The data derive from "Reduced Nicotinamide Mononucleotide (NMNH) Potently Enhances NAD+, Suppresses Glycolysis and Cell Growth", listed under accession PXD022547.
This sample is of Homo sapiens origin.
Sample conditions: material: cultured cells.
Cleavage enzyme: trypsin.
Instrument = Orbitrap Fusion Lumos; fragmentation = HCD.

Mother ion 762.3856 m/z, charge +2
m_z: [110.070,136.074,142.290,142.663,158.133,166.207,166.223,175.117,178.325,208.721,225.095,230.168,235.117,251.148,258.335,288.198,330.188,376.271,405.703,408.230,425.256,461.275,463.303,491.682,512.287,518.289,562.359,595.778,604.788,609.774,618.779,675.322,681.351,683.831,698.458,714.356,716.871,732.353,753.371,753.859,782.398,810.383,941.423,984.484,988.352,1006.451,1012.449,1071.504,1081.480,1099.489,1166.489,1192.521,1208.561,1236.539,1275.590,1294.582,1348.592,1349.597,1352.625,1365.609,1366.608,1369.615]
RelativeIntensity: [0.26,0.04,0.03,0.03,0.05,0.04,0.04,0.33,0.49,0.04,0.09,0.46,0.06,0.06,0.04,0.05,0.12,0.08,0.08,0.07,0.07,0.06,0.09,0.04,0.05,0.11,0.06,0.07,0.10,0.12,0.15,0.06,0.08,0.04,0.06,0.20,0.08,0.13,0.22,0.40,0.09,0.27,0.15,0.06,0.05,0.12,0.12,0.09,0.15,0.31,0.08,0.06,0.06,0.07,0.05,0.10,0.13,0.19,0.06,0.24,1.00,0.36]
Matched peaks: imm(H) (110.070), imm(Y) (136.074), y1 (175.117), tag ion (230.168), y2 (288.198), y3-NH3 (408.230), y3 (425.256), y4 (512.287), b2 (518.289), b8-H2O 2+ (609.774), b8 2+ (618.779), b9 2+ (675.322), b3 (681.351), y6 (714.356), p-H2O 2+ (753.371), p-NH3 2+ (753.859), a4 (782.398), b4 (810.383), b5 (941.423), a7 (1071.504), b7-H2O (1081.480), b7 (1099.489), y9 (1166.489)
Proposed peptides:
1. (tmt)-KC(cam)YEMASHLR | probable, 90%
2. K(tmt)C(cam)YEMASHLR | unlikely, 5%
Chemical formula: C62[13C]4H107N18[15N]O18S2
Calculated monoisotopic mass: 1522.7587 Da
Precursor error: -1.4 ppm
Explained intensity: 45%
Bonds covered: 9 of 9
Protein: Profilin-1 (PFN1, P07737)
Protein positions: 127-136
Taxon: Homo sapiens
Measured neutral mass: 1522.757 Da
Order not shown by the fragments: none